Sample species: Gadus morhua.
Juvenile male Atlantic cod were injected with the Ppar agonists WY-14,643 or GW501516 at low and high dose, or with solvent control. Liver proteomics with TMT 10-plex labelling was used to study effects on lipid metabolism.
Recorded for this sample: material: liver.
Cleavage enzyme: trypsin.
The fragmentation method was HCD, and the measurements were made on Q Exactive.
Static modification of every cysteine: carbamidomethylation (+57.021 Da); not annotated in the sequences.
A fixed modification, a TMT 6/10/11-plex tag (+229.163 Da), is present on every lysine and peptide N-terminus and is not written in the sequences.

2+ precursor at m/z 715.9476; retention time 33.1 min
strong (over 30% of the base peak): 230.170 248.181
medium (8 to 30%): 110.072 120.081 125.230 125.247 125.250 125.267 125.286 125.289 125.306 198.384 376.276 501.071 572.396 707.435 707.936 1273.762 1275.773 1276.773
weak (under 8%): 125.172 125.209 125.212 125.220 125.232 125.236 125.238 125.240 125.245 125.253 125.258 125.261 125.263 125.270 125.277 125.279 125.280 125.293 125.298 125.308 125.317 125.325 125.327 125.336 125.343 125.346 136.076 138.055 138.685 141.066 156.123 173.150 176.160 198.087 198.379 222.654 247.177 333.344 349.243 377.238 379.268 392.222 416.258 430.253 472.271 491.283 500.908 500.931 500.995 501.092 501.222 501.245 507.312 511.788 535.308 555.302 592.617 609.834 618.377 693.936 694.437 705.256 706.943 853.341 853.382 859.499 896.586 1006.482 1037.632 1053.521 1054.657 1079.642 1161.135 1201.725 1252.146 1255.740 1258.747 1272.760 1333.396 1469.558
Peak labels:
376.276: y1 +K
572.396: y3 +PV
896.586: y6 +PAR
1054.657: y8 +GT
377.238: b1 +F
535.308: b3 +GT
859.499: b6 +PAR
430.253: b6++
1037.632: y8-NH3
349.243: a1
507.312: a3
706.943: prec-H2O++
707.435: prec-NH3++
120.081: imm(F)
230.170: tag ion
707.936: prec-NH3++ iso1
Suggested sequence: FGTPARPVK
Match probability: 85%
Runners-up: none found
Chemical formula: C61[13C]8H113N15[15N]2O15; Precursor mass error: -0.3 ppm; Explained intensity: 19%; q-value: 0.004; Protein: enoyl-CoA hydratase (hadhab, A0A8C5A7Y3); Residues: 354-362; Taxon: Gadus morhua; Order not fixed by the main ion series: G2-T3, P4-R6, P7-V8